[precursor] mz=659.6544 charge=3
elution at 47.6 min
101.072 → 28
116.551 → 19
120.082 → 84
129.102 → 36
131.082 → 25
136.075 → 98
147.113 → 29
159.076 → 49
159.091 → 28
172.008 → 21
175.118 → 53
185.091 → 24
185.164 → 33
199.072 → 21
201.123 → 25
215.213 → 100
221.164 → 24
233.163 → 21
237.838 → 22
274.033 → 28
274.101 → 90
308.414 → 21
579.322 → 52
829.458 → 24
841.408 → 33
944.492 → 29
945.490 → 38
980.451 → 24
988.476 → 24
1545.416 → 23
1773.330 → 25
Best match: TGDYGTYFKDHLYIAGR
Probability correct: 90%
Next best: n/a
Mods: none; Calculated mass: 1975.9428 Da; Intensity explained: 44%; Bond coverage: 6 of 16; Source protein: Long-chain-fatty-acid--AMP ligase FadD32 (fadD32, O53580); Species: Mycobacterium tuberculosis; Observed mass: 1975.941 Da; Stretches of unproven order: T1-G2, Y4-K9, H11-L12, Y13-G16
Peak assignments: 120.082 immonium F, 131.082 a2, 136.075 immonium Y, 159.076 b2, 175.118 y1, 274.101 b3, 579.322 y5, 829.458 y7, 944.492 y8

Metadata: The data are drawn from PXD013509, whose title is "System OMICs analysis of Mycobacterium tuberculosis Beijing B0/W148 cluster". The biological source of the sample is Mycobacterium tuberculosis. The digest was prepared with trypsin. MS instrument: Q Exactive.